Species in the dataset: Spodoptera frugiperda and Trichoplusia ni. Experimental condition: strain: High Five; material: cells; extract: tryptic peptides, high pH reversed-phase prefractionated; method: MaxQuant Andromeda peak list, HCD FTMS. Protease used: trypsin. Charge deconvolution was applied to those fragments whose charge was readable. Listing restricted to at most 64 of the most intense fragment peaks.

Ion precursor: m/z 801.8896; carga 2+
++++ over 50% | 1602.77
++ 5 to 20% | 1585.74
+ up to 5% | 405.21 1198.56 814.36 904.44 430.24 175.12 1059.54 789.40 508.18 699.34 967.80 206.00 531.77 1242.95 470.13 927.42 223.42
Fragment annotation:
175.12 → y1 +R
405.21 → y3 +TE
789.40 → y7
904.44 → y8 +D
699.34 → b6
814.36 → b7 +D
1198.56 → b11
Possible peptides: {"RLENADDLVGDTER": 0.90}
Molecular formula: C64H107N21O27
Calculated monoisotopic mass: 1601.7645 Da
Mass error: +0.1 ppm
Intensity explained: 13%
Backbone bonds with an ion: 4 of 13
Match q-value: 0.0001
Order not fixed by the main ion series: R1-D6, L8-D11, T12-E13